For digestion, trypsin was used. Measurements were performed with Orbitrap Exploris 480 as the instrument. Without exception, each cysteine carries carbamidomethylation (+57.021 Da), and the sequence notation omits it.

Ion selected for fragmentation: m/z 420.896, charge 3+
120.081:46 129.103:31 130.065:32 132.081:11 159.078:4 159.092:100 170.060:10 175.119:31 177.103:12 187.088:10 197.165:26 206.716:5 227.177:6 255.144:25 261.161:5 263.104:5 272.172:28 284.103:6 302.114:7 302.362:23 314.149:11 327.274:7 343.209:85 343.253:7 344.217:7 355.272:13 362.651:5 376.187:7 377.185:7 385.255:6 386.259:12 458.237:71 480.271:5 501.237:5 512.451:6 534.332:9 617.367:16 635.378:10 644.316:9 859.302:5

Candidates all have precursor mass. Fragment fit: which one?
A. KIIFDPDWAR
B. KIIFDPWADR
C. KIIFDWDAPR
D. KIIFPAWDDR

Answer: C
Ion types: b and y; matched: 4 for A, 4 for B, 7 for C and 2 for D.

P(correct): 0.99
Fragment ions: {"Imm-F": 120.08, "Imm-W": 159.09, "y1": 175.12, "II internal": 227.18, "y2-NH3": 255.14, "IF internal": 261.16, "FD internal": 263.10, "y2": 272.17, "DW internal": 302.11, "y5-NH3++": 314.15, "a3": 327.27, "y3": 343.21, "b3": 355.27, "IFD internal": 376.19, "y4": 458.24, "b5": 617.37, "y5": 644.32}